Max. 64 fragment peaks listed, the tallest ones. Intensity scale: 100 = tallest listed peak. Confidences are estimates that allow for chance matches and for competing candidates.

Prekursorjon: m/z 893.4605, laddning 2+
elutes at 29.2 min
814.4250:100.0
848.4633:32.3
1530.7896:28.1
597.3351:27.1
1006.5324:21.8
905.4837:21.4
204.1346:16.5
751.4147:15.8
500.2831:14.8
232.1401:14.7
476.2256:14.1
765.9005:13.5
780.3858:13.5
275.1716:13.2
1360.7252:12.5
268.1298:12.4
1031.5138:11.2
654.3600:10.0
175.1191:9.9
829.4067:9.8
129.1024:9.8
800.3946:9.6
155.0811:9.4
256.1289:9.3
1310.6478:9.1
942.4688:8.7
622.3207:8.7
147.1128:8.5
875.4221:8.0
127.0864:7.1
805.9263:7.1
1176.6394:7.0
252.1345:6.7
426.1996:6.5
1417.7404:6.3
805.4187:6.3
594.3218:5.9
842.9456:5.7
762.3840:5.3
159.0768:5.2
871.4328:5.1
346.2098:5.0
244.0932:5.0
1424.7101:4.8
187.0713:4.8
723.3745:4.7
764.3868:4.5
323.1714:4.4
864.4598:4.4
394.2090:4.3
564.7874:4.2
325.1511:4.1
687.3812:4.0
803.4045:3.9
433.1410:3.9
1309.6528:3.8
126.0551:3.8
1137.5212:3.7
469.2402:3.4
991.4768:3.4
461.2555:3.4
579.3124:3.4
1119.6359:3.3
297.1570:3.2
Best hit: TGPP(+15.99)GPSGITGPPGPPGAAGK
Confidence: highly likely, 90%
Elemental formula: C78H124N22O26 | Bond coverage: 17 of 20 | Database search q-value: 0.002 | Protein match: Collagen alpha-2(I) chain (COL1A2, O46392) | Residues: 795-815 | Protein's organism: Canis lupus
Peaks accounted for:
y1+: 147.1128
y2+: 204.1346
y3+: 275.1716
y4+: 346.2098
y6+: 500.2831
y7+: 597.3351
y8+: 654.3600
y9+: 751.4147
y10+: 848.4633
y11+: 905.4837
y12+: 1006.5324
y14+: 1176.6394
y16+: 1360.7252
y17+: 1417.7404
y18+: 1530.7896
y18++: 765.9005
y19++: 814.4250
y20++: 842.9456
b2+: 159.0768
b3+: 256.1289
b5+: 426.1996
b9+: 780.3858
y1-H2O+: 129.1024
y19-H2O++: 805.4187
b9-H2O+: 762.3840
internal GP-CO: 127.0864
internal GP: 155.0811
internal GPP: 252.1345
internal GPP(+15.99): 268.1298
internal PGAA: 297.1570
internal PPGA: 323.1714
internal GPP(+15.99)G: 325.1511
internal PPGAA: 394.2090
y19-H2O++ isotope: 805.9263

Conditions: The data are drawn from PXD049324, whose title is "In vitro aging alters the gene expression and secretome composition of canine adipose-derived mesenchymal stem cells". Material from Canis lupus familiaris was analysed. Experimental condition: strain: adipose-derived mesenchymal stem cells; material: secretome (conditioned culture medium); health: healthy donor; medium: serum-free DMEM low glucose, 48 h; extract: TCA/deoxycholate protein precipitation, trypsin digest. For digestion, trypsin was used. Note that the instrument was Q Exactive Plus.